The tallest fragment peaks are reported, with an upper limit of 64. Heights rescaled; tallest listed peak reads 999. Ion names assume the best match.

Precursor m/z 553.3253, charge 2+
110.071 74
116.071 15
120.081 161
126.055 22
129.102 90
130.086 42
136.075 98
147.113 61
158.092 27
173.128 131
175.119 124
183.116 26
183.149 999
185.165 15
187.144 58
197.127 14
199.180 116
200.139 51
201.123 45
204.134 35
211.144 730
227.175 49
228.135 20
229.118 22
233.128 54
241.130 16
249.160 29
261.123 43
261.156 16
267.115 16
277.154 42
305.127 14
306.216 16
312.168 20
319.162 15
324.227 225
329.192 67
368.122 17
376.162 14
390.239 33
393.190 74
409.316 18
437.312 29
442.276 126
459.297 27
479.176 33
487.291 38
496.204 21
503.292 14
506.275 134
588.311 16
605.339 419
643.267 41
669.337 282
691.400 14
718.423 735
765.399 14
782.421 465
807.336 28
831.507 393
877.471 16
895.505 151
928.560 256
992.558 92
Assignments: 183.149 is a2 | 718.423 is y6-CH4SO | 211.144 is b2 | 782.421 is y6 | 605.339 is y5-CH4SO | 831.507 is y7-CH4SO | 669.337 is y5 | 928.560 is y8-CH4SO | 324.227 is b3 | 895.505 is y7 | 506.275 is y4 | 442.276 is y4-CH4SO | 175.119 is y1 | 199.180 is internal-IL-CO | 136.075 is immonium Y | 992.558 is y8 | 393.190 is y3 | 329.192 is y3-CH4SO | 227.175 is internal-IL | 277.154 is internal-LY | 487.291 is internal-PILY | 390.239 is internal-ILY | 437.312 is b4 | 249.160 is internal-LY-CO | 158.092 is y1-NH3 | 409.316 is a4 | 306.216 is b3-H2O | 376.162 is y3-NH3 | 765.399 is y6-NH3 | 305.127 is y2-NH3
Sequence: IPILYLAM(ox)R
Chance of being right: 0.99
Formula: C52H88N12O12S | Calculated mass: 1104.6365 Da | Precursor mass error: -0.4 ppm | Intensity explained: 82% | Bonds covered: 7 of 8 | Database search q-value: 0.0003 | Observed mass: 1104.636 Da | Residues whose order the peaks leave open: A7-M8

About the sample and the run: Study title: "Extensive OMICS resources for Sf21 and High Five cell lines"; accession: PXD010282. Species in the dataset: Spodoptera frugiperda and Trichoplusia ni. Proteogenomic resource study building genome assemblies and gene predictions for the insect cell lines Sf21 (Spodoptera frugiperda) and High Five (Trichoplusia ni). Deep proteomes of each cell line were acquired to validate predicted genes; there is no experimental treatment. Experimental condition: strain: Sf21; material: cells; extract: tryptic peptides, high pH reversed-phase prefractionated; method: MaxQuant Andromeda peak list, HCD FTMS. The protease here was trypsin. The peak lists were processed by MaxQuant, which moves fragments of known charge to their 1+ m/z.